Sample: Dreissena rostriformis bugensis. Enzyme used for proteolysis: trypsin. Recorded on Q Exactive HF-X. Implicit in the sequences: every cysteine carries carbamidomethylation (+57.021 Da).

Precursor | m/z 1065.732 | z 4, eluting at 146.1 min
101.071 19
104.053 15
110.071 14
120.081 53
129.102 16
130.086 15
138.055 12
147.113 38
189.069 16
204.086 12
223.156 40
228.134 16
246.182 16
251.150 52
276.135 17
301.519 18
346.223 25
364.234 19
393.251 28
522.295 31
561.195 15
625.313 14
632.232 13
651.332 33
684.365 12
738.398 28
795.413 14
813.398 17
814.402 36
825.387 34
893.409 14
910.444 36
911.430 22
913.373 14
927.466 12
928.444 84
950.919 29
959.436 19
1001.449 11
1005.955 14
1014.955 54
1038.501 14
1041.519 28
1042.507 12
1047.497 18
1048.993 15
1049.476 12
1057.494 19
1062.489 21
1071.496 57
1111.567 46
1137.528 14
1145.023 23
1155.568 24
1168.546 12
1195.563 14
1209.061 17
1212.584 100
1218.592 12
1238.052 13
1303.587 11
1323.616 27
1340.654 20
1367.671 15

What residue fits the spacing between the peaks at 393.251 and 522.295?
Peak-to-peak difference 129.044; matches glutamate (E), residue mass 129.043.

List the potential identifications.
HILTCLGDKLTDEECDQLFQGMEDAQGNINYEEFVK
How sure: very high

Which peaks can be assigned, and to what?
- 101.07: Imm-Q
- 104.05: Imm-M
- 110.07: Imm-H
- 120.08: Imm-F
- 129.10: y1-H2O
- 130.09: y1-NH3
- 147.11: y1
- 189.07: internal GM
- 223.16: a2
- 228.13: internal NI
- 246.18: y2
- 251.15: b2
- 276.14: internal FQ
- 346.22: b3-H2O
- 364.23: b3
- 393.25: y3
- 522.30: y4
- 625.31: b5
- 651.33: y5
- 684.37: b12^2+
- 738.40: b6
- 795.41: b7
- 813.40: b14^2+
- 814.40: y6
- 825.39: b21^3+
- 893.41: b15^2+
- 910.44: b8
- 911.43: y7-NH3
- 928.44: y7
- 950.92: b16^2+
- 1005.96: b17-H2O^2+
- 1014.96: b17^2+
- 1041.52: y8
- 1062.49: b18-H2O^2+
- 1071.50: b18^2+
- 1145.02: b19^2+
- 1155.57: y9
- 1195.56: y10-NH3
- 1209.06: b20^2+
- 1212.58: y10
- 1238.05: y21^2+
- 1323.62: y11-NH3
- 1340.65: y11